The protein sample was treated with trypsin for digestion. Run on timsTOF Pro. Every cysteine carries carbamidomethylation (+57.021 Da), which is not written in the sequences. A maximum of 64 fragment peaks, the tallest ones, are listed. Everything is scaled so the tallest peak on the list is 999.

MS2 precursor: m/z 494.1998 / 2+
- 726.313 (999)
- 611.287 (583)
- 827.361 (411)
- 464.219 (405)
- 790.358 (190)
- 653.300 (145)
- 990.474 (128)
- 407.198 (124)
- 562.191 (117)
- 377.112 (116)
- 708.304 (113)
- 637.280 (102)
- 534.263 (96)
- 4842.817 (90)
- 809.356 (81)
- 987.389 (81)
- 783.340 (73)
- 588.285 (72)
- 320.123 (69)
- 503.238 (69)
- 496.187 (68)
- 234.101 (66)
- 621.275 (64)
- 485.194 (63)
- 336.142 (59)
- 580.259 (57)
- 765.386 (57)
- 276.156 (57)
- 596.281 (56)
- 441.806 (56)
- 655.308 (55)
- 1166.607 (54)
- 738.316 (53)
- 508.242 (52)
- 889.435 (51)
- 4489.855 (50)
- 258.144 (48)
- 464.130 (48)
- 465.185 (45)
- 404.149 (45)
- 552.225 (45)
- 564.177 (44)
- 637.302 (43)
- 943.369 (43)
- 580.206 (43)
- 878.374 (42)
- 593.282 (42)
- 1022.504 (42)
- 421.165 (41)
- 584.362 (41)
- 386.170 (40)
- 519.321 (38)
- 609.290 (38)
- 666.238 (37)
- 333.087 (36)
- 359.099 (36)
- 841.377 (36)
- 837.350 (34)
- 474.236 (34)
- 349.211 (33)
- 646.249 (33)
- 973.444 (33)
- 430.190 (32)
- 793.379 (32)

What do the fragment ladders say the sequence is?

A precursor at m/z 494.1998 with charge 2+ means a neutral mass of 986.385 Da.

Take water plus a proton (19.018) as the start and read the y series from the C-terminus:
y2 276.156: +257.138 = possibly E + K, or R + T
y3 407.198: +131.042 = M
y4 464.219: +57.021 = G
y5 611.287: +147.068 = F
y6 726.313: +115.026 = D
y7 827.361: +101.048 = T
Gap between the last y ion and the whole peptide (MH+): 160.03 = C(+57.02)

Together the steps give CTDFGM[gap 257.138], with each open stretch written as its mass.

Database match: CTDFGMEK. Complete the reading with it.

- EK: calculated 257.138, observed 257.138
Its calculated mass is 986.384 Da, and the precursor gives 986.385.

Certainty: secure
Annotated peaks: y2 at 276.16 | y3 at 407.20 | y4 at 464.22 | y5 at 611.29 | y6 at 726.31 | y7 at 827.36 | b3 at 377.11 | y2-H2O at 258.14 | y5-H2O at 593.28 | y6-H2O at 708.30 | y7-H2O at 809.36 | b3-H2O at 359.10 | precursor-H2O++ at 485.19 | precursor at 987.39 | internal-DFG at 320.12 | internal-FGME at 465.19